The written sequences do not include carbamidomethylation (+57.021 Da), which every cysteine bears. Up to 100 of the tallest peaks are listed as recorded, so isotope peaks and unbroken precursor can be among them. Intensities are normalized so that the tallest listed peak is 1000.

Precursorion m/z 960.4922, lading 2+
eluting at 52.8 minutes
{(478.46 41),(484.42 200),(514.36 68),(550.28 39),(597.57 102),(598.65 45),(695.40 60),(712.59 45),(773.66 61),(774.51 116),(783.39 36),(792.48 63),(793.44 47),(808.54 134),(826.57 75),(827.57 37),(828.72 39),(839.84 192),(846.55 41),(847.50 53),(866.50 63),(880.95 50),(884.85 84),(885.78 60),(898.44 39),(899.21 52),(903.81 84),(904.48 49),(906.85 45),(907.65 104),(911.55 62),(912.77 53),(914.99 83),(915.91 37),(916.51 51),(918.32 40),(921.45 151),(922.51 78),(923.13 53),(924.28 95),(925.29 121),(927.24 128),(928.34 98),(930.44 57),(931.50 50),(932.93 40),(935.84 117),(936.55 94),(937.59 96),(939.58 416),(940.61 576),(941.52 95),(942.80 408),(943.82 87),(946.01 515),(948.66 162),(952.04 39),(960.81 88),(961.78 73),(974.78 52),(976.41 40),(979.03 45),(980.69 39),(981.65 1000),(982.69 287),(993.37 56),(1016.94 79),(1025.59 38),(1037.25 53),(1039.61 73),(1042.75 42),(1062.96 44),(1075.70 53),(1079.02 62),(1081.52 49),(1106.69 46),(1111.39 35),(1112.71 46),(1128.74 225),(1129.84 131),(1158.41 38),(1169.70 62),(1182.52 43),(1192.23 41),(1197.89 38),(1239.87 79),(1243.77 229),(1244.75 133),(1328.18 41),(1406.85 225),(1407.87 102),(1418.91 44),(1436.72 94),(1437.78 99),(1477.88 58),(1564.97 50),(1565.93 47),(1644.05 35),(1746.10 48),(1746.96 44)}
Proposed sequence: ELLSAYDFPGDDLPVVR(me) [80%]; or something unlisted [20%]
Observed mass: 1918.970 Da
What each peak is:
ion	m/z
y4	484.42
y5	597.57
y6	712.59
y7	827.57
y9	981.65
y10	1128.74
y11	1243.77
y12	1406.85
y13	1477.88
y14	1564.97
y15^2	839.84
b5	514.36
b7	792.48
b8	939.58
b13	1436.72
b7-18	774.51
b10-18	1075.70
a8	911.55
y5 13C	598.65
y9 13C	982.69
y10 13C	1129.84
y11 13C	1244.75
y12 13C	1407.87
b13 13C	1437.78
y14 13C	1565.93

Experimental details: Proteins were digested with trypsin. Peptides were fragmented with CID and the spectra were recorded on LTQ Orbitrap Elite. Fragment tolerance: 0.5 m/z.